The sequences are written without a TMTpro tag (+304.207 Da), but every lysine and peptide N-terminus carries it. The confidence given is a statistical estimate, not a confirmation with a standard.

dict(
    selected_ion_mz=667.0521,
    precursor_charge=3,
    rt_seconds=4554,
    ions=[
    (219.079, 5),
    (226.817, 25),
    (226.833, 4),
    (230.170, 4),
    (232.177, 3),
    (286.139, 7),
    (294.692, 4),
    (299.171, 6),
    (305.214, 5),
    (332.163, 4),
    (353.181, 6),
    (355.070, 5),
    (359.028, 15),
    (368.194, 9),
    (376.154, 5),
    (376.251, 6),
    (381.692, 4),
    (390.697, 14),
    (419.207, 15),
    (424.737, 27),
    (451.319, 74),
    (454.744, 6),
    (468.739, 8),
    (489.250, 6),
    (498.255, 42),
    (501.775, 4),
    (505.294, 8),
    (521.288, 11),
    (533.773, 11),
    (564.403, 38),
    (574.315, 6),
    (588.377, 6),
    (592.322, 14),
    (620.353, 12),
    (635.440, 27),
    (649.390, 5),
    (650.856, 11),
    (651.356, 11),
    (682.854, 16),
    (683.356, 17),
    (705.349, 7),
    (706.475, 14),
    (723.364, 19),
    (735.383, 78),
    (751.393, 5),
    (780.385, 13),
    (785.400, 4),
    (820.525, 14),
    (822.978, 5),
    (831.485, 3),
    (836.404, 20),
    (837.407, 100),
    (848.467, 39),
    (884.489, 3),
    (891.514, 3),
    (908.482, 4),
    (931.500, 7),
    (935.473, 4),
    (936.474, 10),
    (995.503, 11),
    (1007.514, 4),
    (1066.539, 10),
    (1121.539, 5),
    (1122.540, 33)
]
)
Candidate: SEVDIM(ox)ALNAAIK
Chance of being right: 99%
Theoretical neutral mass: 1998.1317 Da; Precursor mass error: +1.4 ppm; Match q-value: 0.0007; Precursor neutral mass: 1998.134 Da; Residues whose order the peaks leave open: S1-E2
Fragment annotation: y1 +K 451.319, y2 +I 564.403, y3 +A 635.440, y4 +A 706.475, y5 +N 820.525, b2 +SE 521.288, b3 +V 620.353, b4 +D 735.383, b5 +I 848.467, b6 +M(ox) 995.503, b7 +A 1066.539, b6-64 931.500, int. ALN 299.171, int. IM(ox)A 332.163, int. DIM(ox) 376.154, whole tag 305.214

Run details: The digest was prepared with trypsin. MS/MS acquired on Orbitrap Fusion Lumos.